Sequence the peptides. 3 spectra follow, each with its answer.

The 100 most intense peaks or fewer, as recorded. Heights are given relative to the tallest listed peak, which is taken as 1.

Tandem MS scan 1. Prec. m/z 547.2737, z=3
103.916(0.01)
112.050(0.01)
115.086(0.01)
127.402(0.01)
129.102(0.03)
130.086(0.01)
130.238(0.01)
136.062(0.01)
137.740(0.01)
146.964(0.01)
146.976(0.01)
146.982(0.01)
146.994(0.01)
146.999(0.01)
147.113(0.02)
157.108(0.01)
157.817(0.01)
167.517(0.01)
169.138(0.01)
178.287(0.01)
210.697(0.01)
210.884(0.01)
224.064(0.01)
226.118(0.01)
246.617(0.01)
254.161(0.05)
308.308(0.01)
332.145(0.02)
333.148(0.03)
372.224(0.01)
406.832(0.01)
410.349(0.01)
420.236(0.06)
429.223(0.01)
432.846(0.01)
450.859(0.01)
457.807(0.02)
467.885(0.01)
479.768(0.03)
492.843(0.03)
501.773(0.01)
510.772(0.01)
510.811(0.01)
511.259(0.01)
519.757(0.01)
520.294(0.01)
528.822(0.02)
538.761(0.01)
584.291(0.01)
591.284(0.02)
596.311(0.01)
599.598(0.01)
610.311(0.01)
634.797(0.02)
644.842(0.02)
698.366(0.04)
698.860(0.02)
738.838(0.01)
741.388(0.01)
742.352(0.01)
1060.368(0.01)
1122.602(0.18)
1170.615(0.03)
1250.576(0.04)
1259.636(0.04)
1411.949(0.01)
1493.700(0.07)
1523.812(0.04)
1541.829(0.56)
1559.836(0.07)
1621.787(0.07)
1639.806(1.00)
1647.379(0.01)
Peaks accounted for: y1-H2O = 129.102, y1-NH3 = 130.086, y1 = 147.113, b2 = 254.161, y3 = 372.224, b4-H3PO4 = 420.236, b10++ = 591.284, y11-H3PO4++ = 596.311, b11++ = 634.797, y12-H3PO4++ = 644.842, b13-H3PO4++ = 698.366, b13-NH3++ = 738.838, y7 = 741.388, y13++ = 742.352, y10 = 1122.602, b11-H3PO4 = 1170.615, b11-H2O = 1250.576, b13 = 1493.700, prec = 1639.806
Peptide: RPPS(ph)PQRGPQSPQK
Confidence in the match: 90%

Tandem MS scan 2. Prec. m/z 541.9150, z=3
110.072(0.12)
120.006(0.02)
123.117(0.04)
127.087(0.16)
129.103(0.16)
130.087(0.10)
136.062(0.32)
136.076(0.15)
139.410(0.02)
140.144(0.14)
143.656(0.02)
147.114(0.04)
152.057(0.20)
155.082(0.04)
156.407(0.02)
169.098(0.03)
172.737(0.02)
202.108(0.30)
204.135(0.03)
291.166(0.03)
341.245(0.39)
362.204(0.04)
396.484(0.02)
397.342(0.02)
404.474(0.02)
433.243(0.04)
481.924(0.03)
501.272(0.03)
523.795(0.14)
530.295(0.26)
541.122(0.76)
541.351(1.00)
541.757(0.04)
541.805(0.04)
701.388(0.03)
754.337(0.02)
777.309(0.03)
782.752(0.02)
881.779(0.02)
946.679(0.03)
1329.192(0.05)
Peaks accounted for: immonium H = 110.072, a2 = 127.087, y1-H2O = 129.103, y1-NH3 = 130.087, immonium Y = 136.076, y1 = 147.114, b2 = 155.082, y2 = 204.135, y3 = 291.166, y4 = 362.204, y5 = 433.243, y6 = 530.295
Peptide: GPSDWHNHYPAASGK
Confidence in the match: 99%

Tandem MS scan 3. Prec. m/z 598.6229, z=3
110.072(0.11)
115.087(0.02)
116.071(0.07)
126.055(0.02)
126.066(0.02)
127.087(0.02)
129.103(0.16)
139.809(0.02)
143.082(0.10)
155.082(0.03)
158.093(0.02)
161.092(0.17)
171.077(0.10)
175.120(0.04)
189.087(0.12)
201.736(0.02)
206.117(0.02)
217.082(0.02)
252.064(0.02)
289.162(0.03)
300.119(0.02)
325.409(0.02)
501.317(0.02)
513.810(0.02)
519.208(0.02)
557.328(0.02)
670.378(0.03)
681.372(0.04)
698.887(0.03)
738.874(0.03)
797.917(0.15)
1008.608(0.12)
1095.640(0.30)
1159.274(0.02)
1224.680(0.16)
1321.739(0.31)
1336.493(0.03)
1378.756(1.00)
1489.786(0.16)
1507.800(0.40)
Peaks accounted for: int. GP-CO = 127.087, int. GP = 155.082, y1-NH3 = 158.093, b2-H3PO4 = 171.077, y1 = 175.120, int. ES-CO = 189.087, int. ES = 217.082, y3 = 289.162, b3-H3PO4 = 300.119, y5 = 501.317, y10++ = 513.810, y11++ = 557.328, y13++ = 670.378, y14++ = 698.887, y16-H3PO4++ = 797.917, y10-H2O = 1008.608, y11-H2O = 1095.640, y12-H2O = 1224.680, y13-H2O = 1321.739, y14-H2O = 1378.756, y15-H2O = 1507.800
Peptide: TS(ph)EGPESGPRKSIVGGR
Confidence in the match: 85%
Also possible: TSEGPES(ph)GPRKSIVGGR (5%)
Positional isomers that this scan does not fully resolve.

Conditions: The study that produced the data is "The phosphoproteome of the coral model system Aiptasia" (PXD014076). This one is from Exaiptasia diaphana. Urea lysis, FASP trypsin/Lys-C digestion, high pH reversed-phase fractionation, TiO2 phosphopeptide enrichment, nanoLC on C18 with Q Exactive HF (DDA) or Orbitrap Fusion Lumos (DIA). Digested with trypsin. Fragment peaks have been charge-reduced to 1+ wherever their charge could be determined.